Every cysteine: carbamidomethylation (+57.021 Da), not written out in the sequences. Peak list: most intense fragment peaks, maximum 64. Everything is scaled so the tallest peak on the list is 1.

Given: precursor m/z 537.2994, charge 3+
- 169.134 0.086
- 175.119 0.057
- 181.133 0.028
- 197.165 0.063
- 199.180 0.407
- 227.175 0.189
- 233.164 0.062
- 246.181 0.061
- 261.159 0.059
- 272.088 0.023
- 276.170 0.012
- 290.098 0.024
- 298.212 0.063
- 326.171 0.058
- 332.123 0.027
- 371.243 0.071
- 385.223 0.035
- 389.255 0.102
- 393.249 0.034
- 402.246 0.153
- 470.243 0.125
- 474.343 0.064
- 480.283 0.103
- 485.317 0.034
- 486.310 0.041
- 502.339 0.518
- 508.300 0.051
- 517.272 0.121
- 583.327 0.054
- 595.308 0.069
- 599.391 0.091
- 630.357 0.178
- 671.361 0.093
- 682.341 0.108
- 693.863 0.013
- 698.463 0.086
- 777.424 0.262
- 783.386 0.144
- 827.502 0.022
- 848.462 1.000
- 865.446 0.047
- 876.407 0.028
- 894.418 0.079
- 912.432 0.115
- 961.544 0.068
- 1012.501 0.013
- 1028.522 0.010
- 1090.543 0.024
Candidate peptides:
1. KFIIPVETSDSFVK: 99%
Chemical formula: C76H120N16O22
Calculated mass: 1608.8763 Da
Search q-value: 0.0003
From protein: Pentraxin family member (CRP, B5X672)
Species: Salmo salar
Precursor neutral mass: 1608.876 Da
Assigned peaks: 502.339 b4 | 783.386 y7 | 912.432 y8 | 682.341 y6 | 480.283 y4 | 389.255 b3 | 599.391 b5 | 698.463 b6 | 894.418 y8-18 | 371.243 b3-18 | 595.308 y5 | 474.343 a4 | 246.181 y2 | 326.171 int(PVE) | 508.300 b9^2+ | 393.249 y3 | 485.317 b4-17 | 290.098 int(SDS) | 1090.543 y10-18 | 272.088 int(SDS-18) | 827.502 b7 | 276.170 b2
Probably mixed in: IIAFIDQVR (2+, m/z 537.82): 175.119 y1 | 227.175 b2 | 298.212 b3 | 402.246 y3 | 517.272 y4 | 630.357 y5 | 777.424 y6 | 848.462 y7 | 961.544 y8

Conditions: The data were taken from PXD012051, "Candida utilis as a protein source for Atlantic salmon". The sample is from Salmo salar. Sample details: material: blood plasma. Cleaved with trypsin. The data come from Q Exactive.